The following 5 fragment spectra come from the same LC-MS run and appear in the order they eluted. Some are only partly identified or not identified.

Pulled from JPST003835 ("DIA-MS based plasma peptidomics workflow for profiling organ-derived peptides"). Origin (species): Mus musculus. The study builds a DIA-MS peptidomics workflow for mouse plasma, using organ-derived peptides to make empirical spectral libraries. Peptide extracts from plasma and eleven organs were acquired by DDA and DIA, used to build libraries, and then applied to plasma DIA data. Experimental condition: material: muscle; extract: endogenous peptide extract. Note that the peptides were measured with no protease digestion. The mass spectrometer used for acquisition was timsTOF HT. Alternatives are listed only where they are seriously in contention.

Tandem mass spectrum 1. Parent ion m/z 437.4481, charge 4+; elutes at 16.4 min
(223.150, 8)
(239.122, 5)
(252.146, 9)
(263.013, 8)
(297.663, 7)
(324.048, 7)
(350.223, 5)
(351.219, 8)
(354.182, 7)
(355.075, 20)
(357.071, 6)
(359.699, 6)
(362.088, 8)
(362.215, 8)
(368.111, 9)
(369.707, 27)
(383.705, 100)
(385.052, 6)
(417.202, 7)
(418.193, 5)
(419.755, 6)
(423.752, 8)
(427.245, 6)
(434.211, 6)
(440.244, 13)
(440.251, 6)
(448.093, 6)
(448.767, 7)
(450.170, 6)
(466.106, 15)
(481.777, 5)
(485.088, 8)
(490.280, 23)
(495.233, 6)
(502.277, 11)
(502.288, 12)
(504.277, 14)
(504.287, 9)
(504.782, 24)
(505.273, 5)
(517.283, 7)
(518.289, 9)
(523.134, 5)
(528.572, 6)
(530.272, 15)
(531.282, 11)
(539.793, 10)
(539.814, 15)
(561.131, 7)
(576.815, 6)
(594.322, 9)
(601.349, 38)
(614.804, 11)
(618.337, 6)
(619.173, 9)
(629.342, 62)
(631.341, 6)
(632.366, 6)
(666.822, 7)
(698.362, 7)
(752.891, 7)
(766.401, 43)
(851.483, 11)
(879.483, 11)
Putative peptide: KPSASPPTIEEDMGQGC
Confidence in the match: 0.60
Next best: another sequence or form (confidence 0.40)
Labelled peaks:
(223.150, 8) [n/a]
(239.122, 5) [n/a]
(252.146, 9) [n/a]
(263.013, 8) [n/a]
(297.663, 7) [n/a]
(324.048, 7) [n/a]
(350.223, 5) [n/a]
(351.219, 8) [n/a]
(354.182, 7) [n/a]
(355.075, 20) [n/a]
(357.071, 6) [n/a]
(359.699, 6) [n/a]
(362.088, 8) [n/a]
(362.215, 8) [n/a]
(368.111, 9) [n/a]
(369.707, 27) [n/a]
(383.705, 100) [b8++]
(385.052, 6) [n/a]
(417.202, 7) [n/a]
(418.193, 5) [n/a]
(419.755, 6) [n/a]
(423.752, 8) [n/a]
(427.245, 6) [n/a]
(434.211, 6) [n/a]
(440.244, 13) [n/a]
(440.251, 6) [b9++]
(448.093, 6) [n/a]
(448.767, 7) [n/a]
(450.170, 6) [n/a]
(466.106, 15) [n/a]
(481.777, 5) [n/a]
(485.088, 8) [n/a]
(490.280, 23) [n/a]
(495.233, 6) [n/a]
(502.277, 11) [n/a]
(502.288, 12) [n/a]
(504.277, 14) [n/a]
(504.287, 9) [n/a]
(504.782, 24) [n/a]
(505.273, 5) [n/a]
(517.283, 7) [n/a]
(518.289, 9) [n/a]
(523.134, 5) [n/a]
(528.572, 6) [n/a]
(530.272, 15) [n/a]
(531.282, 11) [n/a]
(539.793, 10) [n/a]
(539.814, 15) [n/a]
(561.131, 7) [n/a]
(576.815, 6) [n/a]
(594.322, 9) [n/a]
(601.349, 38) [n/a]
(614.804, 11) [n/a]
(618.337, 6) [n/a]
(619.173, 9) [n/a]
(629.342, 62) [n/a]
(631.341, 6) [n/a]
(632.366, 6) [n/a]
(666.822, 7) [n/a]
(698.362, 7) [n/a]
(752.891, 7) [n/a]
(766.401, 43) [b8]
(851.483, 11) [n/a]
(879.483, 11) [b9]

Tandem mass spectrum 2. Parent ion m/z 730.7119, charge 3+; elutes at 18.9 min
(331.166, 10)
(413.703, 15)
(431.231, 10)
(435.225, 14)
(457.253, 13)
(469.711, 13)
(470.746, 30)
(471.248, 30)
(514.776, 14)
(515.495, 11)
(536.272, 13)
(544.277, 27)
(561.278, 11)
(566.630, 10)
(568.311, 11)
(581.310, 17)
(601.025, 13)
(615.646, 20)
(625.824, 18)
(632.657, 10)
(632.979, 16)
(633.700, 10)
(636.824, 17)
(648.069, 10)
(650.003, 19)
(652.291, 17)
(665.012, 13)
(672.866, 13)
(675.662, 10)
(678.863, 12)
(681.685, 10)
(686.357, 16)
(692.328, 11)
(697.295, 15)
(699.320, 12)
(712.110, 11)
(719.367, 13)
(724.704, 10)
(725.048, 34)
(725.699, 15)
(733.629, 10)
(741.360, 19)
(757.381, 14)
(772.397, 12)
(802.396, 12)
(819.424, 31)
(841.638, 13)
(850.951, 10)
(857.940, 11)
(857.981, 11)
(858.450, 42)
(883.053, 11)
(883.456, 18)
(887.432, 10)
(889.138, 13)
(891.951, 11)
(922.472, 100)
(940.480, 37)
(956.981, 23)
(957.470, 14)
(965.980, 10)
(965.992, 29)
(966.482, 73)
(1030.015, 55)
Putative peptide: SGGQLKSGGPAFGQVKSQESQI
Confidence in the match: 0.90
Next best: none found
Labelled peaks:
(331.166, 10) [n/a]
(413.703, 15) [n/a]
(431.231, 10) [n/a]
(435.225, 14) [b10++]
(457.253, 13) [n/a]
(469.711, 13) [n/a]
(470.746, 30) [b11++]
(471.248, 30) [b11++ 13C]
(514.776, 14) [y9-H2O++]
(515.495, 11) [n/a]
(536.272, 13) [n/a]
(544.277, 27) [b12++]
(561.278, 11) [n/a]
(566.630, 10) [n/a]
(568.311, 11) [n/a]
(581.310, 17) [n/a]
(601.025, 13) [n/a]
(615.646, 20) [n/a]
(625.824, 18) [y11++]
(632.657, 10) [n/a]
(632.979, 16) [n/a]
(633.700, 10) [n/a]
(636.824, 17) [b14++]
(648.069, 10) [n/a]
(650.003, 19) [n/a]
(652.291, 17) [n/a]
(665.012, 13) [n/a]
(672.866, 13) [n/a]
(675.662, 10) [n/a]
(678.863, 12) [n/a]
(681.685, 10) [n/a]
(686.357, 16) [b15++]
(692.328, 11) [n/a]
(697.295, 15) [n/a]
(699.320, 12) [n/a]
(712.110, 11) [n/a]
(719.367, 13) [n/a]
(724.704, 10) [p-H2O+++]
(725.048, 34) [p-NH3+++]
(725.699, 15) [n/a]
(733.629, 10) [n/a]
(741.360, 19) [n/a]
(757.381, 14) [n/a]
(772.397, 12) [b9]
(802.396, 12) [y7-NH3]
(819.424, 31) [y7]
(841.638, 13) [n/a]
(850.951, 10) [n/a]
(857.940, 11) [b18++]
(857.981, 11) [n/a]
(858.450, 42) [n/a]
(883.053, 11) [n/a]
(883.456, 18) [n/a]
(887.432, 10) [n/a]
(889.138, 13) [n/a]
(891.951, 11) [n/a]
(922.472, 100) [b19++]
(940.480, 37) [b11]
(956.981, 23) [b20-H2O++]
(957.470, 14) [b20-NH3++]
(965.980, 10) [b20++]
(965.992, 29) [n/a]
(966.482, 73) [n/a]
(1030.015, 55) [b21++]

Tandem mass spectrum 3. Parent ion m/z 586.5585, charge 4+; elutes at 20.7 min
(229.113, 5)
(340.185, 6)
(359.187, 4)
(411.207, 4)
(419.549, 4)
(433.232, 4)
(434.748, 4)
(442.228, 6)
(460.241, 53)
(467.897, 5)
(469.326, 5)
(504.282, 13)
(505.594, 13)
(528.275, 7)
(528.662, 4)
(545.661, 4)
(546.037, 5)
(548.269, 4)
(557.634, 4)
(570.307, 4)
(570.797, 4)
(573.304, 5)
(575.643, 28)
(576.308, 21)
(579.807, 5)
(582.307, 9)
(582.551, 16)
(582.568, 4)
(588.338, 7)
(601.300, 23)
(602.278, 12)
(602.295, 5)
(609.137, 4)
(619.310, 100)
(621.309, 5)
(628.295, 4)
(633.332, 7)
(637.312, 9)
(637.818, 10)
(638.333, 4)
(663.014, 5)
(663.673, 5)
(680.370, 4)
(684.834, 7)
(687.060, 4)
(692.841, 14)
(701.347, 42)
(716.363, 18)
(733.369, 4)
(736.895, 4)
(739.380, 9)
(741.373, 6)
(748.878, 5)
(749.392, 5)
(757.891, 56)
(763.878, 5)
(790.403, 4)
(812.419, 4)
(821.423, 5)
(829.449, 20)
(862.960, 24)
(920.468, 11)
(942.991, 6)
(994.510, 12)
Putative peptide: KDLFDPIIQDRHGGYKPTDK
Confidence in the match: 0.99
Next best: none found
Labelled peaks:
(229.113, 5) [n/a]
(340.185, 6) [b3-NH3]
(359.187, 4) [n/a]
(411.207, 4) [n/a]
(419.549, 4) [n/a]
(433.232, 4) [n/a]
(434.748, 4) [n/a]
(442.228, 6) [y4-H2O]
(460.241, 53) [y4]
(467.897, 5) [y12+++]
(469.326, 5) [n/a]
(504.282, 13) [b4]
(505.594, 13) [y13+++]
(528.275, 7) [n/a]
(528.662, 4) [n/a]
(545.661, 4) [n/a]
(546.037, 5) [n/a]
(548.269, 4) [n/a]
(557.634, 4) [n/a]
(570.307, 4) [n/a]
(570.797, 4) [y10-H2O++]
(573.304, 5) [n/a]
(575.643, 28) [y15+++]
(576.308, 21) [n/a]
(579.807, 5) [y10++]
(582.307, 9) [p-NH3++++]
(582.551, 16) [n/a]
(582.568, 4) [n/a]
(588.338, 7) [y5]
(601.300, 23) [b5-H2O]
(602.278, 12) [b5-NH3]
(602.295, 5) [n/a]
(609.137, 4) [n/a]
(619.310, 100) [b5]
(621.309, 5) [n/a]
(628.295, 4) [n/a]
(633.332, 7) [n/a]
(637.312, 9) [y11++]
(637.818, 10) [y11++ 13C]
(638.333, 4) [n/a]
(663.014, 5) [y17+++]
(663.673, 5) [n/a]
(680.370, 4) [n/a]
(684.834, 7) [n/a]
(687.060, 4) [n/a]
(692.841, 14) [y12-NH3++]
(701.347, 42) [y12++]
(716.363, 18) [b6]
(733.369, 4) [n/a]
(736.895, 4) [n/a]
(739.380, 9) [n/a]
(741.373, 6) [n/a]
(748.878, 5) [y13-H2O++]
(749.392, 5) [n/a]
(757.891, 56) [y13++]
(763.878, 5) [n/a]
(790.403, 4) [y7-H2O]
(812.419, 4) [b7-NH3]
(821.423, 5) [n/a]
(829.449, 20) [b7]
(862.960, 24) [y15++]
(920.468, 11) [y16++]
(942.991, 6) [n/a]
(994.510, 12) [n/a]

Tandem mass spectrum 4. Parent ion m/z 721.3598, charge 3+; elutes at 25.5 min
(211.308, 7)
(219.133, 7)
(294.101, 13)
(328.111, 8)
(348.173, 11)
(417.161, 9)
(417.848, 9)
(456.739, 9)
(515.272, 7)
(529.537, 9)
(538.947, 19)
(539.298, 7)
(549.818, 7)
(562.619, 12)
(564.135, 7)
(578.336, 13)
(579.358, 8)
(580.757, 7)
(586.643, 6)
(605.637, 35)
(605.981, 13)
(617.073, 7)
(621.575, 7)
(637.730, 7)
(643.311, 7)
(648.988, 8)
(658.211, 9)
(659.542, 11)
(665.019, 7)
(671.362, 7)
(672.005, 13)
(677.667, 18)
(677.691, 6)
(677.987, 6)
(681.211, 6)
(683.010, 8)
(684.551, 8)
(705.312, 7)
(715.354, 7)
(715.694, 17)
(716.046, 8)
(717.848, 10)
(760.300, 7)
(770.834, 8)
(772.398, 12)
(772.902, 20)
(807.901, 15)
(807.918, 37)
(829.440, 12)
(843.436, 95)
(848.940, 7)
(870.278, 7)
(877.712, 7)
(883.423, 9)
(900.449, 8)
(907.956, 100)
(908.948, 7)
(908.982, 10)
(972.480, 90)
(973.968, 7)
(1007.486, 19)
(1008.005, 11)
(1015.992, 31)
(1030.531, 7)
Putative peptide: (pyro)-QKGRLSFGIKGGSDEAAEESL
Confidence in the match: 0.90
Next best: none found
Labelled peaks:
(211.308, 7) [n/a]
(219.133, 7) [y2]
(294.101, 13) [n/a]
(328.111, 8) [n/a]
(348.173, 11) [y3]
(417.161, 9) [int. AEES]
(417.848, 9) [n/a]
(456.739, 9) [n/a]
(515.272, 7) [n/a]
(529.537, 9) [n/a]
(538.947, 19) [n/a]
(539.298, 7) [n/a]
(549.818, 7) [n/a]
(562.619, 12) [n/a]
(564.135, 7) [n/a]
(578.336, 13) [b11++]
(579.358, 8) [n/a]
(580.757, 7) [n/a]
(586.643, 6) [n/a]
(605.637, 35) [n/a]
(605.981, 13) [n/a]
(617.073, 7) [n/a]
(621.575, 7) [n/a]
(637.730, 7) [n/a]
(643.311, 7) [n/a]
(648.988, 8) [n/a]
(658.211, 9) [n/a]
(659.542, 11) [n/a]
(665.019, 7) [n/a]
(671.362, 7) [n/a]
(672.005, 13) [n/a]
(677.667, 18) [n/a]
(677.691, 6) [n/a]
(677.987, 6) [n/a]
(681.211, 6) [n/a]
(683.010, 8) [n/a]
(684.551, 8) [n/a]
(705.312, 7) [n/a]
(715.354, 7) [p-H2O+++]
(715.694, 17) [p-NH3+++]
(716.046, 8) [n/a]
(717.848, 10) [n/a]
(760.300, 7) [n/a]
(770.834, 8) [n/a]
(772.398, 12) [b15++]
(772.902, 20) [b15++ 13C]
(807.901, 15) [n/a]
(807.918, 37) [b16++]
(829.440, 12) [n/a]
(843.436, 95) [b17++]
(848.940, 7) [n/a]
(870.278, 7) [n/a]
(877.712, 7) [n/a]
(883.423, 9) [n/a]
(900.449, 8) [n/a]
(907.956, 100) [b18++]
(908.948, 7) [n/a]
(908.982, 10) [n/a]
(972.480, 90) [b19++]
(973.968, 7) [n/a]
(1007.486, 19) [b20-NH3++]
(1008.005, 11) [n/a]
(1015.992, 31) [b20++]
(1030.531, 7) [n/a]

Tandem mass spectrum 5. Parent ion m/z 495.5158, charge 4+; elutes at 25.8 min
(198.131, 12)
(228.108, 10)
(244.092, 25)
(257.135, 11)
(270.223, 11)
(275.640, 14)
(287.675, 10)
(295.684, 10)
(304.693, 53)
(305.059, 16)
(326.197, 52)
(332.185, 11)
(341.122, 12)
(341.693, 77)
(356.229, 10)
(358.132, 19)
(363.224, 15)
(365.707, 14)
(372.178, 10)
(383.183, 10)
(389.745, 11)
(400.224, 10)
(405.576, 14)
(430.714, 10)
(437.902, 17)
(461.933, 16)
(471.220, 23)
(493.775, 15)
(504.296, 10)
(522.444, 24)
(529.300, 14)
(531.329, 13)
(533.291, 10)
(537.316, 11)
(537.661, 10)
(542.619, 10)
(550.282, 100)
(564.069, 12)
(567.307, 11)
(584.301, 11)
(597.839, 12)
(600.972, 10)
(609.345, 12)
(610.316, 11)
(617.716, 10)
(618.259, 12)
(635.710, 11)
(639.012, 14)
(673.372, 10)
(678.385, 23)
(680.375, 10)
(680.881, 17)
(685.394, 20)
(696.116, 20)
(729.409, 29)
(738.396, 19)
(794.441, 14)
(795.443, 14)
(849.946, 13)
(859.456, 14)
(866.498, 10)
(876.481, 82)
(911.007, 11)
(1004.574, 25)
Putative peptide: VYELDQNLKPTKPMRF
Confidence in the match: 0.90
Next best: none found
Labelled peaks:
(198.131, 12) [n/a]
(228.108, 10) [n/a]
(244.092, 25) [n/a]
(257.135, 11) [n/a]
(270.223, 11) [n/a]
(275.640, 14) [y4++]
(287.675, 10) [n/a]
(295.684, 10) [n/a]
(304.693, 53) [n/a]
(305.059, 16) [n/a]
(326.197, 52) [n/a]
(332.185, 11) [n/a]
(341.122, 12) [n/a]
(341.693, 77) [n/a]
(356.229, 10) [int. NLK]
(358.132, 19) [n/a]
(363.224, 15) [n/a]
(365.707, 14) [n/a]
(372.178, 10) [n/a]
(383.183, 10) [n/a]
(389.745, 11) [n/a]
(400.224, 10) [n/a]
(405.576, 14) [n/a]
(430.714, 10) [n/a]
(437.902, 17) [n/a]
(461.933, 16) [n/a]
(471.220, 23) [int. LDQN]
(493.775, 15) [y8-H2O++]
(504.296, 10) [n/a]
(522.444, 24) [n/a]
(529.300, 14) [n/a]
(531.329, 13) [n/a]
(533.291, 10) [n/a]
(537.316, 11) [n/a]
(537.661, 10) [n/a]
(542.619, 10) [n/a]
(550.282, 100) [y4]
(564.069, 12) [n/a]
(567.307, 11) [n/a]
(584.301, 11) [n/a]
(597.839, 12) [n/a]
(600.972, 10) [n/a]
(609.345, 12) [n/a]
(610.316, 11) [n/a]
(617.716, 10) [n/a]
(618.259, 12) [n/a]
(635.710, 11) [n/a]
(639.012, 14) [n/a]
(673.372, 10) [n/a]
(678.385, 23) [y5]
(680.375, 10) [y11++]
(680.881, 17) [n/a]
(685.394, 20) [n/a]
(696.116, 20) [n/a]
(729.409, 29) [n/a]
(738.396, 19) [n/a]
(794.441, 14) [y13++]
(795.443, 14) [n/a]
(849.946, 13) [y14-H2O++]
(859.456, 14) [y7-NH3]
(866.498, 10) [n/a]
(876.481, 82) [y7]
(911.007, 11) [n/a]
(1004.574, 25) [y8]